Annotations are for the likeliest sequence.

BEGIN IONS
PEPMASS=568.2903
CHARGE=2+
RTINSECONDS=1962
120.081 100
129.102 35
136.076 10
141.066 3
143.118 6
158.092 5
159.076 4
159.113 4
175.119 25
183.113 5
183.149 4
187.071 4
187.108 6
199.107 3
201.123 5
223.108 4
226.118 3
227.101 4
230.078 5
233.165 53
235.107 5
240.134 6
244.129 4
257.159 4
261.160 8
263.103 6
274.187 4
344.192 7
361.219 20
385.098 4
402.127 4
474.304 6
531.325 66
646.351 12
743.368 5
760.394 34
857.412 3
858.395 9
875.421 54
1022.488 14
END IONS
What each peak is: Imm-F at 120.081, y(1)-17 at 158.092, internal SV-28 at 159.113, y(1) at 175.119, internal IS-18 at 183.113, internal SV at 187.108, internal IS at 201.123, internal DN at 230.078, a(2) at 233.165, internal FD-28 at 235.107, y(2)-17 at 257.159, b(2) at 261.160, internal FD at 263.103, y(2) at 274.187, y(3)-17 at 344.192, y(3) at 361.219, internal DNDG at 402.127, y(4) at 474.304, y(5) at 531.325, y(6) at 646.351, y(7)-17 at 743.368, y(7) at 760.394, y(8)-18 at 857.412, y(8)-17 at 858.395, y(8) at 875.421, y(9) at 1022.488
Ranking:
1. LFDNDGISVR - 99%
Bonds covered: 9 of 9
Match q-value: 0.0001
Observed mass: 1134.566 Da
Specificity: one end was not made by the enzyme

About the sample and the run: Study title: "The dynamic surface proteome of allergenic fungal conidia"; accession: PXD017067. Digest: trypsin. The mass spectrometer used for acquisition was Q Exactive.